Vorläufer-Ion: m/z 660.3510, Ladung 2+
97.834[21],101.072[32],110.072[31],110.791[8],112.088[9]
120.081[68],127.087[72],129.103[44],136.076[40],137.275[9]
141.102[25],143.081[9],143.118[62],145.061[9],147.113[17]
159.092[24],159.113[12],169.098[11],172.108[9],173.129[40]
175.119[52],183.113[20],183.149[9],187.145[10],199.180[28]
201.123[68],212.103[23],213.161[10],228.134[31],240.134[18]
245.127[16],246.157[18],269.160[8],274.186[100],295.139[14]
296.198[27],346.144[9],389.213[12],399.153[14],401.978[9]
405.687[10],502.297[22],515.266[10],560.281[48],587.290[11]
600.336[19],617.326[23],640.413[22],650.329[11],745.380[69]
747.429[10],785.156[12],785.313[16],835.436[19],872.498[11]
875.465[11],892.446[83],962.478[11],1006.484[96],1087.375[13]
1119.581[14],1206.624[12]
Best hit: LSLNFQDIDVR
P(correct): 0.99
Chemical formula: C58H94N16O19 | Calculated monoisotopic mass: 1318.6881 Da | Precursor mass error: -0.5 ppm | Intensity explained: 48% | Bonds covered: 10 of 10 | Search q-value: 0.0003 | Source protein: Fimbrial assembly protein PilQ (pilQ, P34750) | Residues: 284-294 | Residues the ladder does not order: none
Fragment ions: 175.119 is y1+ | 274.186 is y2+ | 389.213 is y3+ | 502.297 is y4+ | 617.326 is y5+ | 745.380 is y6+ | 892.446 is y7+ | 1006.484 is y8+ | 1119.581 is y9+ | 1206.624 is y10+ | 201.123 is b2+ | 183.113 is b2-H2O+ | 296.198 is b3-H2O+ | 173.129 is a2+ | 228.134 is internal LN | 101.072 is Q immonium | 120.081 is F immonium

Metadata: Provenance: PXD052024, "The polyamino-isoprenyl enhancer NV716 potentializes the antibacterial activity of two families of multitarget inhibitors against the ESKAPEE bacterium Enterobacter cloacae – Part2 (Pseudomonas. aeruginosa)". Sample: Pseudomonas aeruginosa BWHPSA046. Sample conditions: strain: PAO1; material: total cell lysate; extract: streptavidin enrichment of desthiobiotin-clicked proteins. Enzyme: trypsin. Analysis was carried out on Q Exactive Plus. Charge deconvolution was applied to those fragments whose charge was readable.